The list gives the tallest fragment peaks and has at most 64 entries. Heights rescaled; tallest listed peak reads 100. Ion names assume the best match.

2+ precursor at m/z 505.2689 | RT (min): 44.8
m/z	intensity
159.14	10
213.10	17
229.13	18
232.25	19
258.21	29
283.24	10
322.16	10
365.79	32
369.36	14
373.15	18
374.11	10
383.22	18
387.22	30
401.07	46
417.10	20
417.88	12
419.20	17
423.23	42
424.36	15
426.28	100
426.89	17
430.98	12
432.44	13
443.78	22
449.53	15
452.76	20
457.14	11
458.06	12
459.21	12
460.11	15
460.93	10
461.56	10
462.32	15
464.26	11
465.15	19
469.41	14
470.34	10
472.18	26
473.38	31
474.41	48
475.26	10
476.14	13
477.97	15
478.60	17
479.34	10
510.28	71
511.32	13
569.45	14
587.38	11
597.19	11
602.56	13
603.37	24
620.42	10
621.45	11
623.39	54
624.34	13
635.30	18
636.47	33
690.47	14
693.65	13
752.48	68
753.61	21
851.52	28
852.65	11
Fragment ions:
  426.28 y7++
  510.28 y4+
  752.48 y6+
  623.39 y5+
  423.23 y3+
  387.22 b4+
  258.21 b3+
  851.52 y7+
  753.61 y6+ iso1
  424.36 y3+ iso1
  624.34 y5+ iso1
  511.32 y4+ iso1
  587.38 b6+
  852.65 y7+ iso1
  322.16 y2+
  159.14 b2+
Assignment: SAVEISTFR
P(correct): 99%
Molecular formula: C44H72N12O15
Intensity explained: 39%
Source protein: Agrin (AGRN, P31696)
Residues: 1824-1832
Taxon: Gallus gallus

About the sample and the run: Source species: Gallus gallus. Recorded for this sample: strain: Lohmann Tradition laying hens; material: egg vitelline membrane; time: 28 days storage; treatment: storage at 20 °C. Cleavage enzyme: trypsin. The instrument was LTQ Orbitrap Velos. The fragment scans are low resolution (about ±0.5 m/z).